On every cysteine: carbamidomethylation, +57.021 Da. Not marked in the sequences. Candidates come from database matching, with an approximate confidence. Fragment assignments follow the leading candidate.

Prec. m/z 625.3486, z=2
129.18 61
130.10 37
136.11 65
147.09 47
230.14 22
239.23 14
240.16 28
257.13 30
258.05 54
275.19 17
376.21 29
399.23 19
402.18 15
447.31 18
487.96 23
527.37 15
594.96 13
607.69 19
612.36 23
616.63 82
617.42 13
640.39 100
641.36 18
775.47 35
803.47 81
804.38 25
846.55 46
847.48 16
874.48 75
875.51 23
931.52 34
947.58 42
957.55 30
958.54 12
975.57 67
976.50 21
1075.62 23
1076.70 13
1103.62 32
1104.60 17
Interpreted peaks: 147.09 = y1; 275.19 = y2; 376.21 = y3; 447.31 = y4; 803.47 = b7; 874.48 = b8; 975.57 = b9; 1103.62 = b10; 129.18 = y1-H2O; 957.55 = b9-H2O; 1075.62 = a10; 616.63 = parent-H2O++; 804.38 = b7 isotope; 875.51 = b8 isotope; 976.50 = b9 isotope; 1104.60 = b10 isotope
Peptide matches:
- LFEDAARATKK - 0.90
Monoisotopic mass: 1248.6826 Da; Precursor error: +0.0 ppm; Share of listed intensity explained: 48%; Bonds covered: 4 of 10; From protein: Alanine--tRNA ligase (alaS, A0QWQ4); Residues: 375-385; Observed mass: 1248.683 Da

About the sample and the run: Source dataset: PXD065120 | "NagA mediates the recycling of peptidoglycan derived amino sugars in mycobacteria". The material is from Mycolicibacterium smegmatis. Whole-cell proteomics of Mycobacterium smegmatis wild type and a nagA deletion mutant grown in 7H9 medium to mid-exponential phase. The study asks how loss of the GlcNAc-6-P deacetylase NagA changes cell wall related protein abundance. Recorded for this sample: material: whole cells; medium: Middlebrook 7H9; time: mid-exponential phase (OD600 0.8); genotype: nagA deletion mutant. Proteins were subjected to digestion with trypsin. Run on Orbitrap Fusion. Fragment tolerance: 0.5 m/z.